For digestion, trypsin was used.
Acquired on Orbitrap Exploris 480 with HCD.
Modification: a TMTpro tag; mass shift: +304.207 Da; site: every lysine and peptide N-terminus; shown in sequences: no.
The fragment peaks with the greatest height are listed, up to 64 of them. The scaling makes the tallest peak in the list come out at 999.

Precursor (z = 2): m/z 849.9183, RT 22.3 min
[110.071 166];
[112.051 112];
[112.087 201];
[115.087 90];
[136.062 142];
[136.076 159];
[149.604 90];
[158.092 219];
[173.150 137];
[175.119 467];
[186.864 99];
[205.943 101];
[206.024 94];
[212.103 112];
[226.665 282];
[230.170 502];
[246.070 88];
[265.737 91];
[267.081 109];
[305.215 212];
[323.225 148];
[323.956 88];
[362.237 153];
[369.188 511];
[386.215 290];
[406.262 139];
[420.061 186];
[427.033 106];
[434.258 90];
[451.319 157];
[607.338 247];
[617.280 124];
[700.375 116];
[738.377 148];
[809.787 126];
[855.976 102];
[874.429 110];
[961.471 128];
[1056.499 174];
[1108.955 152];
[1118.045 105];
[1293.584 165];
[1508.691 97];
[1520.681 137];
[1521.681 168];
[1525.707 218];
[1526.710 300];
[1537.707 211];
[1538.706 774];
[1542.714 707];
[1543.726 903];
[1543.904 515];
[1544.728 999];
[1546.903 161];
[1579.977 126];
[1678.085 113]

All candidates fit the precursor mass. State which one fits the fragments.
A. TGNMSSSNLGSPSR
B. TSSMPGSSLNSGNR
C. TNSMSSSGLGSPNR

C = TNSMSSSGLGSPNR. Ion types: b and y; matched: 3 for A, 3 for B and 9 for C.

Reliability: almost certain, 99%
Labelled peaks: R-17 immonium (112.087); y1-17 (158.092); y1 (175.119); cleaved tag (305.215); y3-17 (369.188); y3 (386.215); b1 (406.262); b3 (607.338); y7 (700.375); b4 (738.377); y10 (961.471); b8 (1056.499); y13 (1293.584)